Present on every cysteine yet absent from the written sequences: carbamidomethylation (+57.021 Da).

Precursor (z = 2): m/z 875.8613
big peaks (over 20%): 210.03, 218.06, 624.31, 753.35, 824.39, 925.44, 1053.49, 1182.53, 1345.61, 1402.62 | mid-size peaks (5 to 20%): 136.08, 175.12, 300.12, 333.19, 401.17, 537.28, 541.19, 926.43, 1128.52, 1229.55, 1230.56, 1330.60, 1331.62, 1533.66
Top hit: GCMGYEQTAESGFSAR
Estimated confidence: near certain
Also possible: none
Mods: only the fixed ones
Calculated mass: 1749.7087 Da
Mass error: -0.4 ppm
Intensity explained: 84%
Bond coverage: 12 of 15
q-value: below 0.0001
Protein's organism: Pseudomonas putida
Neutral mass: 1749.708 Da
Matched peaks: 136.08 -> imm. Y; 175.12 -> y1; 218.06 -> b2; 333.19 -> y3; 537.28 -> y5; 624.31 -> y6; 753.35 -> y7; 824.39 -> y8; 925.44 -> y9; 1053.49 -> y10; 1182.53 -> y11; 1345.61 -> y12; 1402.62 -> y13; 1533.66 -> y14

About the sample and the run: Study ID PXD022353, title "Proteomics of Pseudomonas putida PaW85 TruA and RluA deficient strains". Sampled organism(s): Pseudomonas putida KT2440. The sample: strain: PaW85 (KT2440 isogenic); material: whole cells; genotype: rluA deletion; medium: M9 glucose + casamino acids; time: mid-log phase. Proteins were cut into peptides with trypsin. What were the spectra measured on? LTQ Orbitrap XL.